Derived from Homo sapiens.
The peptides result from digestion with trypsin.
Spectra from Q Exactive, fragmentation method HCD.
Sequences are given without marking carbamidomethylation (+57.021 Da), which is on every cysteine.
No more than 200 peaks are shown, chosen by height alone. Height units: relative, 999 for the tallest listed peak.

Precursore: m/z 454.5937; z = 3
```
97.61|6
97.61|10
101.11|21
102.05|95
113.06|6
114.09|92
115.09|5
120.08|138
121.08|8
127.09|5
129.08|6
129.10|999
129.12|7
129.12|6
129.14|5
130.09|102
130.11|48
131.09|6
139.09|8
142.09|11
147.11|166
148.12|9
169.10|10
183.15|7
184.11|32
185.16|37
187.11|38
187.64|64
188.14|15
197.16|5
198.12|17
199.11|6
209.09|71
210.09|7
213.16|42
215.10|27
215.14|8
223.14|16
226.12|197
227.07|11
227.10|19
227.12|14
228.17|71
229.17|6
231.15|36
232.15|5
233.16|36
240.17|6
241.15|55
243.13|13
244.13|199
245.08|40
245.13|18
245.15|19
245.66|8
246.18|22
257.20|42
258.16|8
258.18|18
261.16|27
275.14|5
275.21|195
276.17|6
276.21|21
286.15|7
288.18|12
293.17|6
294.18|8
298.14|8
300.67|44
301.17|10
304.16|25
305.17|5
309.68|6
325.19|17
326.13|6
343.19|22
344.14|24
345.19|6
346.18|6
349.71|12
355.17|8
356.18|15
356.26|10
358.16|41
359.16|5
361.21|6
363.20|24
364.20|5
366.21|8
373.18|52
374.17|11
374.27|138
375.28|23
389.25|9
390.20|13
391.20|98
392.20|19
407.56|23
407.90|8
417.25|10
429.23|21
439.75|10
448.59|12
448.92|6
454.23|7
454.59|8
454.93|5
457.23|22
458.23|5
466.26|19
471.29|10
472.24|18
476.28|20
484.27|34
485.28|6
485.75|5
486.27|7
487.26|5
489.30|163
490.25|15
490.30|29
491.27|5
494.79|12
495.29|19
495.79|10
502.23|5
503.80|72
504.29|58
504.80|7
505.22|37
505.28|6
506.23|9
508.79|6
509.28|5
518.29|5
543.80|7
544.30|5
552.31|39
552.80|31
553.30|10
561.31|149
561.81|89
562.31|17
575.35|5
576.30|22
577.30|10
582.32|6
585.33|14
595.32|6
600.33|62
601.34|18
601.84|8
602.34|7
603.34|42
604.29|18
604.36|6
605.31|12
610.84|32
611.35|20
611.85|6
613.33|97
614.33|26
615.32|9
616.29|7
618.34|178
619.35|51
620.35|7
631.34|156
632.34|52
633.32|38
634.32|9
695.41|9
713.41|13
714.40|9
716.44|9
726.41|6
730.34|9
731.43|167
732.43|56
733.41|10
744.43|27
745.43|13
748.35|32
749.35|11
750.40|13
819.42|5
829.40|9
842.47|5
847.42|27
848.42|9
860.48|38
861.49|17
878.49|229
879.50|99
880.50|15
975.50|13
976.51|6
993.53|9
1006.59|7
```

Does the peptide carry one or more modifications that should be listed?
Yes, it is modified: formylation on the N-terminus.

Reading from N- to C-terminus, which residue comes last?
It is lysine (K).

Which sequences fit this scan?
[Formyl]-LVDKFLEDVKK [90%]

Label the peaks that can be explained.
* 147.11 = y1
* 275.21 = y2
* 374.27 = y3
* 187.64 = y3++
* 489.30 = y4
* 245.15 = y4++
* 618.34 = y5
* 309.68 = y5++
* 731.43 = y6
* 366.21 = y6++
* 878.49 = y7
* 439.75 = y7++
* 1006.59 = y8
* 503.80 = y8++
* 561.31 = y9++
* 610.84 = y10++
* 407.56 = y10+++
* 142.09 = b1
* 241.15 = b2
* 484.27 = b4
* 631.34 = b5
* 744.43 = b6
* 129.10 = y1-H2O
* 130.09 = y1-NH3
* 257.20 = y2-H2O
* 258.18 = y2-NH3
* 356.26 = y3-H2O
* 471.29 = y4-H2O
* 600.33 = y5-H2O
* 300.67 = y5-H2O++
* 713.41 = y6-H2O
* 714.40 = y6-NH3
* 860.48 = y7-H2O
* 494.79 = y8-H2O++
* 495.29 = y8-NH3++
* 552.31 = y9-H2O++
* 223.14 = b2-H2O
* 466.26 = b4-H2O
* 613.33 = b5-H2O
* 726.41 = b6-H2O
* 485.75 = b8-H2O++
* 114.09 = a1
* 213.16 = a2
* 603.34 = a5
* 448.59 = prec-H2O+++
* 454.59 = prec+++
* 187.11 = internal-VD-CO
* 215.10 = internal-VD
* 215.14 = internal-LE-CO
* 227.07 = internal-ED-H2O
* 228.17 = internal-VK
* 233.16 = internal-FL-CO
* 243.13 = internal-LE
* 244.13 = internal-DK
* 245.08 = internal-ED
* 261.16 = internal-FL
* 276.17 = internal-KF
* 326.13 = internal-EDV-H2O
* 343.19 = internal-VDK
* 344.14 = internal-EDV
* 358.16 = internal-LED
* 389.25 = internal-KFL
* 390.20 = internal-FLE
* 391.20 = internal-DKF
* 457.23 = internal-LEDV
* 472.24 = internal-EDVK
* 518.29 = internal-KFLE
* 101.11 = imm. K
* 102.05 = imm. E
* 120.08 = imm. F
* 115.09 = a1 isotope
* 121.08 = imm. F isotope
* 131.09 = y1-NH3 isotope
* 148.12 = y1 isotope
* 188.14 = y3++ isotope
* 229.17 = internal-VK isotope
* 245.13 = internal-DK isotope
* 245.66 = y4++ isotope
* 276.21 = y2 isotope
* 301.17 = y5-H2O++ isotope
* 359.16 = internal-LED isotope
* 375.28 = y3 isotope
* 392.20 = internal-DKF isotope
* 407.90 = y10+++ isotope
* 448.92 = prec-H2O+++ isotope
* 454.93 = prec+++ isotope
* 458.23 = internal-LEDV isotope
* 485.28 = b4 isotope
* 490.30 = y4 isotope
* 495.79 = y8-NH3++ isotope
* 552.80 = y9-H2O++ isotope
* 553.30 = y9-H2O++ 2nd isotope
* 561.81 = y9++ isotope
* 562.31 = y9++ 2nd isotope
* 601.34 = y5-H2O isotope
* 602.34 = y5-H2O 2nd isotope
* 611.35 = y10++ isotope
* 611.85 = y10++ 2nd isotope
* 614.33 = b5-H2O isotope
* 619.35 = y5 isotope
* 620.35 = y5 2nd isotope
* 632.34 = b5 isotope
* 732.43 = y6 isotope
* 745.43 = b6 isotope
* 861.49 = y7-H2O isotope
* 879.50 = y7 isotope
* 880.50 = y7 2nd isotope